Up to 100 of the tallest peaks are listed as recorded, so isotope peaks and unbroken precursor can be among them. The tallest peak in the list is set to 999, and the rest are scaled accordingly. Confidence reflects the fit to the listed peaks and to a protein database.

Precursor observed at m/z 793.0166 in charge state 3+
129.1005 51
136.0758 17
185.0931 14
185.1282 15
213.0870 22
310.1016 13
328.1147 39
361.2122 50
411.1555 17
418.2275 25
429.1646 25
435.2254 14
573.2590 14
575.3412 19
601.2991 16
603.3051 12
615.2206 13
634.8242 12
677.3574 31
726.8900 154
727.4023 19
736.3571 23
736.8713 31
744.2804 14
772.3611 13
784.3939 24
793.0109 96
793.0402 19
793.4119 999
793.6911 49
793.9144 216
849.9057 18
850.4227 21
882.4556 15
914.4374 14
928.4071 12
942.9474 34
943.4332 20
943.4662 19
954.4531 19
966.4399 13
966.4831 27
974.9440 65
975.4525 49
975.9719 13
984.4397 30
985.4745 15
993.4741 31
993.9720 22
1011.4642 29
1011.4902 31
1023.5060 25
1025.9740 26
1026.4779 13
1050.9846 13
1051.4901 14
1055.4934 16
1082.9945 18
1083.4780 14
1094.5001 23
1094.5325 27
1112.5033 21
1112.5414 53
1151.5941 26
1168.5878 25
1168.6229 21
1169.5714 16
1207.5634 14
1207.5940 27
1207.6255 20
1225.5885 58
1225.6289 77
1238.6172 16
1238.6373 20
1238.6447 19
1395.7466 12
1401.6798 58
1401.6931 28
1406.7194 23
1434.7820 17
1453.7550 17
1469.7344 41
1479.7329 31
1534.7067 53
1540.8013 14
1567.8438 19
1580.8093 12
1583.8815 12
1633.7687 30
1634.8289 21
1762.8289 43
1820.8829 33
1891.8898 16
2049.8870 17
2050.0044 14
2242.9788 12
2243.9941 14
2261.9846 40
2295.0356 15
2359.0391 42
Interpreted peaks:
* 573.2590 = y5+
* 601.2991 = y10++
* 1534.7067 = y12+
* 1633.7687 = y13+
* 1762.8289 = y14+
* 1891.8898 = y15+
* 974.9440 = y16++
* 2049.8870 = y17+
* 1082.9945 = y18++
* 2261.9846 = y19+
* 213.0870 = b2+
* 328.1147 = b3+
* 429.1646 = b4+
* 615.2206 = b6+
* 744.2804 = b7+
* 942.9474 = y16-CH4SO++
* 966.4399 = y16-NH3++
* 1050.9846 = y18-CH4SO++
* 310.1016 = b3-H2O+
* 411.1555 = b4-H2O+
* 185.0931 = a2+
* 975.4525 = y16++ iso1
* 1051.4901 = y18-CH4SO++ iso1
Best match: DPDTGEEVWM[+15.9949]RPFVEGHM[+15.9949]GR [highly likely, 95%]
PTMs: oxidation on M10 and oxidation on M18 | Calculated mass: 2376.0263 Da | Explained intensity: 16% | Precursor neutral mass: 2376.028 Da

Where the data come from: The proteins underwent trypsin digestion. MS/MS acquired on Q Exactive HF.